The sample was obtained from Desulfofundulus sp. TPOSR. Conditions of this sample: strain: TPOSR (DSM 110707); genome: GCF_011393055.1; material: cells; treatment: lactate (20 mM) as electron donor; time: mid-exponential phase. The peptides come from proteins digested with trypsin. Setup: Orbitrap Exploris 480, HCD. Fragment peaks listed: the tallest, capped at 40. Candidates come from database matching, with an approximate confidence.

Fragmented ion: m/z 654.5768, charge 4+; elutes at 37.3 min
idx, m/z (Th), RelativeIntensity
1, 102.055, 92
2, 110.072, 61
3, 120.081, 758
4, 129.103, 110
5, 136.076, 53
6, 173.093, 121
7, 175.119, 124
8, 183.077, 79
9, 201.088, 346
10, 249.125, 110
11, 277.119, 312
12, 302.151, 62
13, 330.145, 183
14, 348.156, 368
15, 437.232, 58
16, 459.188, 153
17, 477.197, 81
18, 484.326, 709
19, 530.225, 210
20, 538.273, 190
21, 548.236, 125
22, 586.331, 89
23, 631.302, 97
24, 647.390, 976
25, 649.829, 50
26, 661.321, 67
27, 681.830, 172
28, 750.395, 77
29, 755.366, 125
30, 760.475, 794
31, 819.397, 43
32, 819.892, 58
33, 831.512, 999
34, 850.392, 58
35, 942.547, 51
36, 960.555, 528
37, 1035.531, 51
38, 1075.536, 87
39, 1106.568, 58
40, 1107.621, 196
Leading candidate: WLHVVDLDGAFTGEPKNWDM(ox)IR
Certainty: 90%
Modified residues: oxidation on M20
Chemical formula: C119H175N31O34S
Theoretical neutral mass: 2614.2638 Da
Precursor mass error: +5.4 ppm
Matched intensity: 24%
Bond coverage: 10 of 21
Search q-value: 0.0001
Protein: 1-(5-phosphoribosyl)-5-[(5-phosphoribosylamino)methylideneamino] imidazole-4-carboxamide isomerase (hisA, A0A1M6IUJ5)
Residues: 46-67
Order not fixed by the main ion series: W1-H3, V4-D6, L7-G9, G13-E14, N17-I21
Labelled peaks: immonium E at 102.055; immonium H at 110.072; immonium F at 120.081; y1 at 175.119; b3 at 437.232; y8(2+) at 538.273; y10(2+) at 631.302; y11-CH4SO(2+) at 649.829; y11(2+) at 681.830; b6 at 750.395; y12(2+) at 755.366; b15(2+) at 819.397; b15(2+) iso1 at 819.892; y6 at 850.392; b9 at 1035.531; y8 at 1075.536; b10 at 1106.568
Likely co-fragmented peptide: EAFEALYPLVR (2+), giving b2 at 201.088; b3 at 348.156; b4 at 477.197; y4 at 484.326; b5 at 548.236; y5 at 647.390; b6 at 661.321; y6 at 760.475; y7 at 831.512; y8 at 960.555; y9 at 1107.621